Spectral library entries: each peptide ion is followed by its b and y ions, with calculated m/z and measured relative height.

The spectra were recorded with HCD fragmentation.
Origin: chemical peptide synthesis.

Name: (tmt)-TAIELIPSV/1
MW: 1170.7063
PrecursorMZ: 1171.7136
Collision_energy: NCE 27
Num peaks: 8
302.171 20 y3
331.218 10 b1
402.255 30 b2
515.339 60 b3
644.382 130 b4
757.466 470 b5
870.550 999 b6
1054.635 10 b8

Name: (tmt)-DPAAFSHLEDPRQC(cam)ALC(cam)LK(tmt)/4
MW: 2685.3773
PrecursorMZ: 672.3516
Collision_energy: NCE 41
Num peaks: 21
345.197 250 b1
376.276 180 y1
442.250 40 b2
478.245 100 b7++
489.360 90 y2
513.287 170 b3
534.787 30 b8++
584.324 350 b4
599.309 30 b9++
639.355 10 y8++
649.390 110 y3
656.822 80 b10++
687.881 999 y9++
731.393 190 b5
762.474 40 y4
809.916 20 y11++
818.425 260 b6
833.512 30 y5
866.458 30 y12++
993.542 20 y6
1121.601 20 y7

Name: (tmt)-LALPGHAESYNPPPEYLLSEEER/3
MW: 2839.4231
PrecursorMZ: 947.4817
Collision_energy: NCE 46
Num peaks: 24
175.119 200 y1
304.162 180 y2
343.254 410 b1
409.758 509 b6++
414.291 929 b2
433.204 80 y3
445.276 160 b7++
509.798 110 b8++
527.375 999 b3
553.314 40 b9++
562.247 40 y4
584.280 30 y9++
624.428 70 b4
649.279 100 y5
681.450 959 b5
762.363 80 y6
818.509 40 b6
875.447 60 y7
889.546 10 b7
1038.510 80 y8
1167.553 30 y9
1264.606 70 y10
1361.658 40 y11
1458.711 40 y12

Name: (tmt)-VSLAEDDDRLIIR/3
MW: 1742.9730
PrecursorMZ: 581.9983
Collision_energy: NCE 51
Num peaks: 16
175.119 999 y1
288.203 200 y2
329.239 480 b1
335.740 170 y5++
393.253 130 y6++
401.287 260 y3
416.271 799 b2
450.767 20 y7++
514.371 310 y4
529.355 380 b3
600.392 190 b4
615.812 40 b9++
729.434 40 b5
844.461 40 b6
959.488 30 b7
1074.515 40 b8

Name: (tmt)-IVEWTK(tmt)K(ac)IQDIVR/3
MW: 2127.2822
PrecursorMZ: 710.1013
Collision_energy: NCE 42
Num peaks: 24
175.119 849 y1
274.187 90 y2
343.254 649 b1
387.271 999 y3
442.323 310 b2
502.298 110 y4
571.365 460 b3
608.379 230 b6++
630.357 130 y5
635.906 50 y8++
686.430 60 y9++
693.431 390 b7++
743.441 170 y6
749.974 120 b8++
757.445 150 b4
779.469 230 y10++
814.003 100 b9++
843.991 160 y11++
858.492 60 b5
871.516 599 b10++
893.525 340 y12++
913.547 160 y7
977.593 150 b12++
1270.804 70 y8